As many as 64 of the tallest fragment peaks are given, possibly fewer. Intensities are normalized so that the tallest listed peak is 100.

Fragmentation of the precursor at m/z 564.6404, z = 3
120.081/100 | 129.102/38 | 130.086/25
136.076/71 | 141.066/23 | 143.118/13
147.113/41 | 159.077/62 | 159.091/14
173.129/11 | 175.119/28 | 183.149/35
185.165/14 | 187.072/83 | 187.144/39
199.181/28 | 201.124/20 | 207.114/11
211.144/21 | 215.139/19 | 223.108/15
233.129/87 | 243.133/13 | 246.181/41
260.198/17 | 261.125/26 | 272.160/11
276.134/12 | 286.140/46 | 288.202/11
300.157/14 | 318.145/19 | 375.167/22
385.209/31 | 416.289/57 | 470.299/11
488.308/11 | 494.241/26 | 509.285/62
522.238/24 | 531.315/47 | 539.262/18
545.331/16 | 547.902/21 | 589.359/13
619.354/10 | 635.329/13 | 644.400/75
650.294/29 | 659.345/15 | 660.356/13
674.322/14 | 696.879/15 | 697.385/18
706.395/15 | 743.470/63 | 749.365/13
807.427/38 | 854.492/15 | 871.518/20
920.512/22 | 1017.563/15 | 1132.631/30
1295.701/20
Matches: {"GEIPYGGFQVIDGIVK": 0.99}
Chemical formula: C79H122N18O23; Share of listed intensity explained: 68%; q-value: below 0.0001; Precursor neutral mass: 1690.899 Da; Stretches of unproven order: G1-E2, G13-I14
Interpreted peaks:
mz,ion
120.081,Imm-F
233.129,internal PY-CO
187.072,b2+
644.400,y6+
136.076,Imm-Y
743.470,y7+
159.077,a2+
416.289,y4+
531.315,y5+
286.140,internal IDG
147.113,y1+
246.181,y2+
129.102,y1-H2O+
183.149,internal IP-CO
385.209,internal VIDG
1132.631,y11+
650.294,internal PYGGFQ
261.125,internal PY
130.086,y1-NH3+
522.238,internal PYGGF
375.167,internal PYGG
211.144,internal IP
871.518,y8+
1295.701,y12+
215.139,internal EI-CO
318.145,internal PYG
697.385,y13++ isotope
696.879,y13++
854.492,y8-NH3+
674.322,b7+
300.157,b3+
243.133,internal EI
276.134,internal FQ
272.160,a3+

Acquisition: Proteins were cut into peptides with trypsin. Fragmentation was carried out by HCD.